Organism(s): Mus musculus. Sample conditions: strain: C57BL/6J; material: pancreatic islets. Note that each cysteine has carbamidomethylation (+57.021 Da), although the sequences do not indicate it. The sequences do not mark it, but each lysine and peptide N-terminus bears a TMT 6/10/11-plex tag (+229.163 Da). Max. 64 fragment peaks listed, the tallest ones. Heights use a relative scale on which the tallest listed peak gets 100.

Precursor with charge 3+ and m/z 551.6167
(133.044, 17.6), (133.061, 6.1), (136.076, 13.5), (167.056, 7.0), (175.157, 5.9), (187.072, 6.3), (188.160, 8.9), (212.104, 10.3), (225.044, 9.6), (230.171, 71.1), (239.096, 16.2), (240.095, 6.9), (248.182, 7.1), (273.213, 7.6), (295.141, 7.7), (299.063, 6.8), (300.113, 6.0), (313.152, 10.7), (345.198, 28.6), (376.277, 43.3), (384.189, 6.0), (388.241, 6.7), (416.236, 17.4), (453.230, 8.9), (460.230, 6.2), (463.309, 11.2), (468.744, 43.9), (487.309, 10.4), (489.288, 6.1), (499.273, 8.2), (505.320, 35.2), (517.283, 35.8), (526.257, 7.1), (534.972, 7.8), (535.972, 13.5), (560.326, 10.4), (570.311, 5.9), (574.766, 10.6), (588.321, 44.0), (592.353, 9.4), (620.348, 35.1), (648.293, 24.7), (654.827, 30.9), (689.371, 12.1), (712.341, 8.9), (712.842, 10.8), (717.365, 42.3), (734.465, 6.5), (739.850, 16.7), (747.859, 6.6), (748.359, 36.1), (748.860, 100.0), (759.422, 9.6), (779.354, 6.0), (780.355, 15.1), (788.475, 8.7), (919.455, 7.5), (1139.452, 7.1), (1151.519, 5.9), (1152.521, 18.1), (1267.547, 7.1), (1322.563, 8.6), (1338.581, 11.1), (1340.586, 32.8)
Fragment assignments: y1 376.277, y2 505.320, y3 620.348, y5++ 468.744, y9++ 654.827, b1 345.198, b2 416.236, b3 517.283, b4 588.321, b5 717.365, b8++ 574.766, y2-H2O 487.309, y4-NH3 759.422, y5-NH3 919.455, y5-NH3++ 460.230, b3-H2O 499.273, b4-H2O 570.311, a2 388.241, a3 489.288, a4 560.326, a5 689.371, imm C(cam) 133.044, intact tag 230.171
Match: N(+0.98)ATAECRDEK
Certainty: 0.99
Also possible: none close
Formula: C61[13C]8H115N17[15N]2O25S
Calculated mass: 1651.8241 Da
Precursor error: +2.5 ppm
Backbone bonds with an ion: 8 of 9
Protein: Microfibrillar-associated protein 5 (Mfap5, Q9QZJ6)
Residues: 70-79
Neutral mass: 1651.828 Da